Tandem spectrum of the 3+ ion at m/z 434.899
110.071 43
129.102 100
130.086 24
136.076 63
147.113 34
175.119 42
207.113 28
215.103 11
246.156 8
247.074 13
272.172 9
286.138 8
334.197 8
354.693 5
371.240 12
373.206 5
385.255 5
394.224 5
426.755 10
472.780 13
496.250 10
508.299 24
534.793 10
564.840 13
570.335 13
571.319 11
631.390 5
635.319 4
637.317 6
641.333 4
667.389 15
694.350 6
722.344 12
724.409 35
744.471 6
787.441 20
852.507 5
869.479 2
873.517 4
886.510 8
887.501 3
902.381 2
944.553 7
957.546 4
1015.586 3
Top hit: AYSEKGPPANIR (95%)
PTMs: none
Molecular formula: C57H91N17O18
Calculated mass: 1301.6728 Da
Bond coverage: 6 of 11
Source protein: Uncharacterized protein KIAA1671 (KIAA1671, Q9BY89)
Location: 1408-1419
Organism: Homo sapiens
Observed mass: 1301.675 Da
Order not shown by the fragments: A1-Y2, S3-E4, P8-I11
Explained peaks: 136.076 imm(Y), 175.119 y(1), 207.113 a(2), 334.197 y(6)²⁺, 426.755 y(8)²⁺, 534.793 y(10)²⁺, 570.335 y(5), 667.389 y(6), 724.409 y(7), 852.507 y(8)

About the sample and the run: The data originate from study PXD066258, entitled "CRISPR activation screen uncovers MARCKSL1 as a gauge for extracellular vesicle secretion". Source organism: Homo sapiens. The protease here was trypsin. The technique used to fragment the peptides was HCD.